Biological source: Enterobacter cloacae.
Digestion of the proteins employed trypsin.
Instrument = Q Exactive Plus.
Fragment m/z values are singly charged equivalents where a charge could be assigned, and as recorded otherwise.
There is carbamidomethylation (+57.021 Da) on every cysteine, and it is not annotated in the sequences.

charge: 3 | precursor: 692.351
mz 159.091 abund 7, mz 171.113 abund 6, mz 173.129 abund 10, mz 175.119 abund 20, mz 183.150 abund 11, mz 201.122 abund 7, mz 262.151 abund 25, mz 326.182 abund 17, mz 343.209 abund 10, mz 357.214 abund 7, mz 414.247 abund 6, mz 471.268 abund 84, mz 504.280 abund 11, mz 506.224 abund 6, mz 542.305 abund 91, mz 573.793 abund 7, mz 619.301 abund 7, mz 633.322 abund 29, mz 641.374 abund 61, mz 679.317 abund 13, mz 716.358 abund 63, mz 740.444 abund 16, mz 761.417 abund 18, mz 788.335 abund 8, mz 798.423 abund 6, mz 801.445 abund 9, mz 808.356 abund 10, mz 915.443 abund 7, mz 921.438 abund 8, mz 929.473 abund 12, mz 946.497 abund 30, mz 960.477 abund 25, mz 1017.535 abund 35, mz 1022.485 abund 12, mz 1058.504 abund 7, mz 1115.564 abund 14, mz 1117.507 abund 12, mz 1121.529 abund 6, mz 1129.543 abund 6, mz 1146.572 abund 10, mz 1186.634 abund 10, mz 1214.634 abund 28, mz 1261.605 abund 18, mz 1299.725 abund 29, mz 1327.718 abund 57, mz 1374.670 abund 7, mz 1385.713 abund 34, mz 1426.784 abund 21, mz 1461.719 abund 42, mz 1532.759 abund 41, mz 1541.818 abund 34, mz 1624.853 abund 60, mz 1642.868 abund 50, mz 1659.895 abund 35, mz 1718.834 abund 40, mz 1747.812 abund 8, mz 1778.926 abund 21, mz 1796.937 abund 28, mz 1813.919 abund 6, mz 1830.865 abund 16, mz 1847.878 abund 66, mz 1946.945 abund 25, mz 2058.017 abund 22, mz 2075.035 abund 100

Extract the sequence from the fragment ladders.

The 3+ precursor at m/z 692.351 corresponds to a neutral mass of 2074.031 Da.

Beginning at water plus a proton (19.018), read the y ions from the C-terminus:
y1 175.119: +156.101 = R
y2 262.151: +87.032 = S
y4 504.280: +242.129 = possibly E + L/I, or K + N (order not shown)
y5 633.322: +129.042 = E
y6 761.417: +128.095 = K
y8 946.497: +185.080 = possibly A + N, or G + Q (order not shown)
y9 1017.535: +71.038 = A
y10 1146.572: +129.037 = E
y11 1261.605: +115.033 = D
y13 1461.719: +200.114 = possibly L/I + S, or T + V (order not shown)
y14 1532.759: +71.040 = A
y15 1718.834: +186.075 = W
y16 1847.878: +129.044 = E
y17 1946.945: +99.067 = V
From the end of the y ladder to the whole peptide (MH+): 128.09 = K

The b series is read from the N-terminus and starts from a proton (1.007):
b 357.214: +356.207 = an unassigned stretch
b 929.473: +572.259 = an unassigned stretch

Reading, N- to C-terminus: KVEWA<gap 200.114>DEA<gap 185.080>KE<gap 242.129>SR (unresolved stretches are given as masses).

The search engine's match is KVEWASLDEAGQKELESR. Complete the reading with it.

200.114 Da is SL, whose residues add up to 200.116.
185.080 Da is GQ, whose residues add up to 185.080.
242.129 Da is LE, whose residues add up to 242.127.
Calculated mass 2074.033 Da; observed 2074.031 Da.

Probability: 0.99
Identified fragments:
175.119,y1
262.151,y2
504.280,y4
633.322,y5
761.417,y6
946.497,y8
1017.535,y9
1146.572,y10
573.793,y10++
1261.605,y11
1461.719,y13
1532.759,y14
1718.834,y15
1847.878,y16
1946.945,y17
357.214,b3
929.473,b8
1830.865,y16-NH3
915.443,y16-H2O++
2075.035,p
159.091,immonium W